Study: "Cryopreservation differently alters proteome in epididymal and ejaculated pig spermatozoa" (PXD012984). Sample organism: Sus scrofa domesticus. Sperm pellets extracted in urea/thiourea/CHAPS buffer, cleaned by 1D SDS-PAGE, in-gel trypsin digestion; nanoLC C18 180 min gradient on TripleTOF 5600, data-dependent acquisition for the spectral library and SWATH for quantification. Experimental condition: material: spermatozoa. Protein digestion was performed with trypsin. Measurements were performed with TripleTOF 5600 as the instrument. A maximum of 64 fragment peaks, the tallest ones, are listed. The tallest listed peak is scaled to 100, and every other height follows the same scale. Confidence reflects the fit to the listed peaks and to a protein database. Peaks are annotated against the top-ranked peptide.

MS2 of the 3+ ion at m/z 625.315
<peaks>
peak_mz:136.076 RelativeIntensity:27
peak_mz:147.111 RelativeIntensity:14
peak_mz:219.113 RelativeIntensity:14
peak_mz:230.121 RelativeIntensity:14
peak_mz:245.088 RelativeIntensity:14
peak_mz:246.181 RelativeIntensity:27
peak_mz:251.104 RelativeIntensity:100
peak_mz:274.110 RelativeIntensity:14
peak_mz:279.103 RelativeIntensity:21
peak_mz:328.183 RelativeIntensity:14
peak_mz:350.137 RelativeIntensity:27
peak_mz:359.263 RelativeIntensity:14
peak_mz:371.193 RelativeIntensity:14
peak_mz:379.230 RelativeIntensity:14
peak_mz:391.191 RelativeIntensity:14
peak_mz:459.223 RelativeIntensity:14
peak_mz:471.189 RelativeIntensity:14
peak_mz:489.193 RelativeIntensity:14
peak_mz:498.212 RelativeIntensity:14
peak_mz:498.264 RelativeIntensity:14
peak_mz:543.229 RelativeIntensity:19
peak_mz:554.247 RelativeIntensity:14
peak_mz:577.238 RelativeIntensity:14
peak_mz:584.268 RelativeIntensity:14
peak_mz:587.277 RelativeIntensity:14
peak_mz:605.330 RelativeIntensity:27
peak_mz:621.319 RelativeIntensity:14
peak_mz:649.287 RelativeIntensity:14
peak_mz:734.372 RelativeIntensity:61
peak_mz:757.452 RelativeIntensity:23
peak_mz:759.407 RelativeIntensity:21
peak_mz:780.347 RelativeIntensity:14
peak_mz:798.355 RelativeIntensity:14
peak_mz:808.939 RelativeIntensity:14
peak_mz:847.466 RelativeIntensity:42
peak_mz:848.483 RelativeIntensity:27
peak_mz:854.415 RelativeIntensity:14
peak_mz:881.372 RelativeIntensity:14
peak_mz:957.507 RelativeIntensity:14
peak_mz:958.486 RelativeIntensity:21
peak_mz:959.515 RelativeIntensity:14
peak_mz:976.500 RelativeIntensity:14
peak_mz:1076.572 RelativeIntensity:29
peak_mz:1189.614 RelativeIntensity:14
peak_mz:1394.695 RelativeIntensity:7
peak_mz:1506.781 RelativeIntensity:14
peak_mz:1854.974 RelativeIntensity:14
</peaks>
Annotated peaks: 136.08 -> imm. Y, 147.11 -> y1, 219.11 -> internal-AF, 246.18 -> y2, 251.10 -> a2, 279.10 -> b2, 350.14 -> b3, 359.26 -> y3, 371.19 -> internal-QLE, 459.22 -> internal-MDLV, 605.33 -> y5, 734.37 -> y6, 780.35 -> b7-H2O, 798.36 -> b7, 847.47 -> y7, 957.51 -> y8-H2O, 958.49 -> y8-NH3, 1076.57 -> y9, 1506.78 -> y13-H2O
Top candidate: DYAFSTLTQLEMDLVK
Assignment confidence: 0.99
Mods: none
Chemical formula: C84H132N18O28S
Calculated mass: 1872.9179 Da
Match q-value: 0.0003
Observed mass: 1872.923 Da
Order not shown by the fragments: D1-Y2, F4-L7, T8-Q9, M12-D13